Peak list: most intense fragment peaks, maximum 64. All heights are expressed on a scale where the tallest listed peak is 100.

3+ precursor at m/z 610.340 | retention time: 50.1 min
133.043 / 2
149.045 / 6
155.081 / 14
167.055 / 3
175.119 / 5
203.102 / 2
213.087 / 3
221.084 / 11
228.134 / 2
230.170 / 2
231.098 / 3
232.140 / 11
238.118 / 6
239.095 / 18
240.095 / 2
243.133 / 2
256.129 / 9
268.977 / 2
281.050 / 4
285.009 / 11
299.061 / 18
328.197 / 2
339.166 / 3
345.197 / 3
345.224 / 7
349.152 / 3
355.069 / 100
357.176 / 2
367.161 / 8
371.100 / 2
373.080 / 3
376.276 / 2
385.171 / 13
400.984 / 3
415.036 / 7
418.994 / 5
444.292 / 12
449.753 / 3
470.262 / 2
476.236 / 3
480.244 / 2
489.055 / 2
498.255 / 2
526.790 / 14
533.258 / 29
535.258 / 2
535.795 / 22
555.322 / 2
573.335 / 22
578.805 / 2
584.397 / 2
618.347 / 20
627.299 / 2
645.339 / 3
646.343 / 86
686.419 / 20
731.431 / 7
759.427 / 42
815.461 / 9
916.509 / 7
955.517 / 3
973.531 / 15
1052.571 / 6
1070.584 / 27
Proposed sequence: [+229.1629]-DMGLIPGTEIEVIGR [almost certain, 99%]
Modifications: a TMT 6/10/11-plex tag on the N-terminus; Chemical formula: C77[13C]4H138N19[15N]O25S; Calculated mass: 1827.9967 Da; Measured neutral mass: 1827.998 Da; Residues the ladder does not order: none
Marked peaks:
- internal PG, 155.081
- y1, 175.119
- internal TE-CO, 203.102
- internal TE-H2O, 213.087
- intact tag, 230.170
- internal TE, 231.098
- y2, 232.140
- internal PGT-H2O, 238.118
- internal EI, 243.133
- internal PGT, 256.129
- y3-NH3, 328.197
- b1, 345.197
- y3, 345.224
- internal PGTE, 385.171
- y4, 444.292
- y8-H2O 2+, 449.753
- b2, 476.236
- internal PGTEI, 498.255
- y10-H2O 2+, 526.790
- b3, 533.258
- y10 2+, 535.795
- y5-H2O, 555.322
- y5, 573.335
- a4, 618.347
- internal PGTEIE, 627.299
- b4, 646.343
- y6, 686.419
- a5, 731.431
- b5, 759.427
- y7, 815.461
- y8, 916.509
- y9-H2O, 955.517
- y9, 973.531
- y10-H2O, 1052.571
- y10, 1070.584

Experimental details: The sample comes from Oceanidesulfovibrio marinus. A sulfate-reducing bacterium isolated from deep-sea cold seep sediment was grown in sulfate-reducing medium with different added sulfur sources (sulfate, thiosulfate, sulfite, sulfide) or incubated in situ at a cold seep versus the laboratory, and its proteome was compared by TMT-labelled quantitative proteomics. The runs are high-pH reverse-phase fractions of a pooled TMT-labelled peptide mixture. Sample details: run type: fraction series; strain: CS1; material: cells. Peptides were generated by digestion with trypsin. Acquisition details: instrument Q Exactive Plus, fragmentation HCD.